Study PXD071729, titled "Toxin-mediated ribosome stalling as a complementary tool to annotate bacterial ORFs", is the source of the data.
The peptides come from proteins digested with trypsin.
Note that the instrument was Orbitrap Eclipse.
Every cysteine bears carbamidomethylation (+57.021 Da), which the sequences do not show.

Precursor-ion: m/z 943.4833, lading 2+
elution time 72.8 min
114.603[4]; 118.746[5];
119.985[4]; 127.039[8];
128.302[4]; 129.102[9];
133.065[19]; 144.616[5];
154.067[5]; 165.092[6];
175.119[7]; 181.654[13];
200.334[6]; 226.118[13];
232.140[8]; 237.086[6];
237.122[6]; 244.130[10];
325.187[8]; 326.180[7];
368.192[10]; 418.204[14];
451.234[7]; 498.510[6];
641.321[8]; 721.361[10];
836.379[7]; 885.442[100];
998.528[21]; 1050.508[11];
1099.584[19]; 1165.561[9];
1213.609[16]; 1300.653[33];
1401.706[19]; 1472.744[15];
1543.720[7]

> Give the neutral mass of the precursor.
1884.952 Da, which is the difference m/z − 1.00728 multiplied by 2.

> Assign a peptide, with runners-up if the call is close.
GVSVAATSNTLPEQLGEGR
Posterior probability: 99%
Other possibilities: none in contention

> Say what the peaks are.
y1 = 175.119, y2 = 232.140, y4 = 418.204, y8 = 885.442, y9 = 998.528, y10 = 1099.584, y11 = 1213.609, y12 = 1300.653, y13 = 1401.706, y14 = 1472.744, b3 = 244.130, b3-H2O = 226.118, b4-H2O = 325.187, a2 = 129.102

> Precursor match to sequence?
Against the calculated m/z of 943.4843, the error is -1.1 ppm.

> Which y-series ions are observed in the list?
y1, y2, y4, y8, y9, y10, y11, y12, y13 and y14.

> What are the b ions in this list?
b3.

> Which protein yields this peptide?
Cell division protein ZapE (Rv2670c, I6Y1G3), residues 192 to 210.